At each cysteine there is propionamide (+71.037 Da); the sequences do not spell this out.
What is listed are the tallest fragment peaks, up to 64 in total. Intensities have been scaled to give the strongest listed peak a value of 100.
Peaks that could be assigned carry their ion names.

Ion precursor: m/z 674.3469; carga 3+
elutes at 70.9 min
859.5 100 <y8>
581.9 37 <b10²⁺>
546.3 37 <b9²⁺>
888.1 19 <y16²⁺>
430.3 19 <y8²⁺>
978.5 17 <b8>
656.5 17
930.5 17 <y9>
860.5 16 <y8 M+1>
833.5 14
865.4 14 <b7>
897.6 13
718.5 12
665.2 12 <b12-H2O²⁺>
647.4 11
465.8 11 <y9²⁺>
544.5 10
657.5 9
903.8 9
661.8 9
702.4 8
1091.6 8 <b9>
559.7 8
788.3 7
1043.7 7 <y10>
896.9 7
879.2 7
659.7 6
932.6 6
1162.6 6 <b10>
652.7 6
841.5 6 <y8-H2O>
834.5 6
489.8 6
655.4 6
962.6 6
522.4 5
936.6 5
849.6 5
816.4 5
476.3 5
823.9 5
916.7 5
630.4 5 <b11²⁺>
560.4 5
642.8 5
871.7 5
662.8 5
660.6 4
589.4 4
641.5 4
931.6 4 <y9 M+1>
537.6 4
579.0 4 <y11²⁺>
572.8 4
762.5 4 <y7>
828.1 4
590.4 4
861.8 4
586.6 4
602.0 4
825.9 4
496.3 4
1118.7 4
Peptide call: DMQFTEIIIAPSIQTEGK
Confidence in the match: high, 90%
Also possible: none found
Modified residues: none | Calculated monoisotopic mass: 2020.0187 Da | Share of listed intensity explained: 54% | Cleavages seen: 6 of 17 | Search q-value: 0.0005 | Precursor neutral mass: 2020.019 Da

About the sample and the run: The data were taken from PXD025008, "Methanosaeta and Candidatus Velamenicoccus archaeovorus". Conditions of this sample: run type: fraction series; organism: Methanosaeta and Candidatus Velamenicoccus archaeovorus (enrichment culture); material: cells; medium: methanogenic medium with limonene as carbon source; extract: 10 000 S pellet (10kS cells); fraction: gel slice 10. The proteins had been digested by trypsin. Instrument: LTQ Orbitrap Velos, CID. Fragment m/z values are accurate only to about 0.5.